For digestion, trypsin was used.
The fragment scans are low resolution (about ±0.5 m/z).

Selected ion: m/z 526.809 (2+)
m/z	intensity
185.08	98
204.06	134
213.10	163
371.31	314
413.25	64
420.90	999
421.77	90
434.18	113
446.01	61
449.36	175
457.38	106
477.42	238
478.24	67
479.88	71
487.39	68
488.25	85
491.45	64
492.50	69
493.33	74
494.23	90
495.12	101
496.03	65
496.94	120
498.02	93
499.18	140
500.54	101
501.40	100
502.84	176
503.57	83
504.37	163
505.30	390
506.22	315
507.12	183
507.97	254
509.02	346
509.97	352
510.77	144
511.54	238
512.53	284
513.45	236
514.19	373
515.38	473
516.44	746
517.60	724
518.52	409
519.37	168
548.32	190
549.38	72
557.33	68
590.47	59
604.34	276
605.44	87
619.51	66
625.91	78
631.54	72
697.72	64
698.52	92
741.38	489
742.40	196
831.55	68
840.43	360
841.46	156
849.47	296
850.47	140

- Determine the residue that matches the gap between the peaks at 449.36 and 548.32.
  Taking the difference yields 98.96, in agreement with valine (V), residue mass 99.07.

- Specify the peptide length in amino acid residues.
  10 residues in total.

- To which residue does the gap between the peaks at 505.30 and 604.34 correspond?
  The spacing of 99.04 matches valine (V), whose residue mass is 99.07.

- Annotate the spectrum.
  204.06 is y2, 434.18 is y4, 505.30 is y5, 604.34 is y6, 741.38 is y7, 371.31 is y7(2+), 840.43 is y8, 420.90 is y8(2+), 477.42 is y9(2+), 213.10 is b2, 449.36 is b4, 548.32 is b5, 619.51 is b6, 849.47 is b8, 487.39 is y5-H2O, 488.25 is y5-NH3, 831.55 is b8-H2O, 185.08 is a2, 549.38 is b5 M+1, 605.44 is y6 M+1, 742.40 is y7 M+1, 841.46 is y8 M+1, 850.47 is b8 M+1

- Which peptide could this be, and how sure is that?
  VLVHVATEGK
Probability correct: 0.99

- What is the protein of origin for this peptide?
  Efflux RND transporter periplasmic adaptor subunit (C4618_03815, A0A7Z6RCV8, Streptococcus agalactiae), residues 229 to 238; it is shared, with other genes numbering 3.